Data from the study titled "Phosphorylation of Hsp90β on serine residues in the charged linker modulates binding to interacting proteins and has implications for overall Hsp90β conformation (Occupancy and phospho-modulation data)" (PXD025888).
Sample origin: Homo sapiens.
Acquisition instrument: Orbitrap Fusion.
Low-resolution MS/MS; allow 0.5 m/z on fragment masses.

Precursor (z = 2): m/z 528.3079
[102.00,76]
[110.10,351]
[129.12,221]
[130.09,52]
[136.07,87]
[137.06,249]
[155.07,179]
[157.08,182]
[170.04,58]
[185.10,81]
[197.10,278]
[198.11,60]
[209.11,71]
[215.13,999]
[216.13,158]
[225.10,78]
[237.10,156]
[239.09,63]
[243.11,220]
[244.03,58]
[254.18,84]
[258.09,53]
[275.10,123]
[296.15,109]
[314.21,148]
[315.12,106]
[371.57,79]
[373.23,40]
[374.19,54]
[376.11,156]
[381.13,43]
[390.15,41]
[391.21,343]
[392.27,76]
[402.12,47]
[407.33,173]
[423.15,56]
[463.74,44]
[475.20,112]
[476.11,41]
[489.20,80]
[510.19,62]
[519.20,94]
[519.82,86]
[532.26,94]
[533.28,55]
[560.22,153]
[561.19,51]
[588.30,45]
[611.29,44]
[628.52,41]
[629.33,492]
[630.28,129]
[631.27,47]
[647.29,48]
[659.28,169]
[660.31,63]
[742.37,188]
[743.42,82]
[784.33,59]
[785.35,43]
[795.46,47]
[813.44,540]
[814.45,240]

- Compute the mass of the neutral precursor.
  Applying (m/z − 1.00728) × 2 yields 1054.601 Da.

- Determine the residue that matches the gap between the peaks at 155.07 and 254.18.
  Here the gap is 99.11, a match for valine (V) with its residue mass of 99.07.

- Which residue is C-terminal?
  That is lysine (K).

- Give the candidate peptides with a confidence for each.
  EIAITHHVK[Label:13C(6)15N(2)] 0.99

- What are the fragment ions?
  102.00 a1
110.10 H immonium
137.06 y1-18
155.07 y1
215.13 a2
225.10 b2-18
237.10 y2-17
243.11 b2
254.18 y2
296.15 b3-18
314.21 b3
373.23 y3-18
374.19 y3-17
391.21 y3
392.27 y3+i
407.33 y7^2
463.74 y8^2
519.20 parent-18^2
611.29 y5-18
629.33 y5
630.28 y5+i
647.29 b6-18
742.37 y6
743.42 y6+i
784.33 b7-18
795.46 y7-18
813.44 y7
814.45 y7+i

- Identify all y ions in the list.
  y1, y2, y3, y5, y6, y7 and y8.